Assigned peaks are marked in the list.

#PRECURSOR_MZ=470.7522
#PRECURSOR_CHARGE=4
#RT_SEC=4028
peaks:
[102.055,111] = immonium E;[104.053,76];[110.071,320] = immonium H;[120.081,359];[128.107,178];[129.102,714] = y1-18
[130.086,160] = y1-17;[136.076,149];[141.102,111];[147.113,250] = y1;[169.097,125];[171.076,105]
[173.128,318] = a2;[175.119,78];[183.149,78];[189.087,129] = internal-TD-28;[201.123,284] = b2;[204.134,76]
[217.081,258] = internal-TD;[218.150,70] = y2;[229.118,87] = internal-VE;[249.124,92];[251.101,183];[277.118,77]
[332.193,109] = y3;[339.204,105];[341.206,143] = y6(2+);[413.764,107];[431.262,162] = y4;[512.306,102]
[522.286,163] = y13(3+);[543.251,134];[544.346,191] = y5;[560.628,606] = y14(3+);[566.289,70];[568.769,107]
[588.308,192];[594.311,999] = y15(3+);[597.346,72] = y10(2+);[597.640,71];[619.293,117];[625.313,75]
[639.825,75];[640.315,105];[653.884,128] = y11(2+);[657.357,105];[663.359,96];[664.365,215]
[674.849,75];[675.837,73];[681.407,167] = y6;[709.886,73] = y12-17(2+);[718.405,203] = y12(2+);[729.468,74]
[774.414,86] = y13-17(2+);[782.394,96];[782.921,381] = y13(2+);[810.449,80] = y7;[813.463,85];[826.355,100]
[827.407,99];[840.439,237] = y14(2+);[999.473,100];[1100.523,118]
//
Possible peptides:
1. VTDEEIRQVEHLVNAK (confidence 0.99)
Mods: none; Calculated monoisotopic mass: 1878.9799 Da; Matched intensity: 61%; Bonds covered: 13 of 15; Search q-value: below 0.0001; Neutral mass: 1878.980 Da; Residues the ladder does not order: R7-V9

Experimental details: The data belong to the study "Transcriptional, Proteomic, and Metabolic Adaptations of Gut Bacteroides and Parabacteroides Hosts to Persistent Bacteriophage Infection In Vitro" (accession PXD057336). enzyme=trypsin. Recorded with HCD fragmentation (instrument: Orbitrap Exploris 480).